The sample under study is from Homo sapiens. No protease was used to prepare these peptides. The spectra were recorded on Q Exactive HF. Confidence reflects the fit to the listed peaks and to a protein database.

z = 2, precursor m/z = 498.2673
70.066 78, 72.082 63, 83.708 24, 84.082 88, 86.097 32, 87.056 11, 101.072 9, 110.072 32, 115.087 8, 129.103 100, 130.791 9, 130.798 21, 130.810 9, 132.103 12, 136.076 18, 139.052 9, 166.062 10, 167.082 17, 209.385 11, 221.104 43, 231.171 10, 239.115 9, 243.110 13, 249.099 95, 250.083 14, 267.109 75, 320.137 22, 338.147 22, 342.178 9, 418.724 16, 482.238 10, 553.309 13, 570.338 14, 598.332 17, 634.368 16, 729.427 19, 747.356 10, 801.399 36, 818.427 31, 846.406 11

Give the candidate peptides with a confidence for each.
#1 EHAGKNQVL (prob. 99%)

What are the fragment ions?
* 72.082 = V immonium
* 84.082 = K-NH3 immonium
* 86.097 = L/I immonium
* 87.056 = N immonium
* 101.072 = Q immonium
* 110.072 = H immonium
* 132.103 = y1
* 231.171 = y2
* 239.115 = a2
* 249.099 = b2-H2O
* 267.109 = b2
* 320.137 = b3-H2O
* 338.147 = b3
* 342.178 = int. NQV
* 729.427 = y7
* 747.356 = b7-H2O

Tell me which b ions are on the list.
b2 and b3.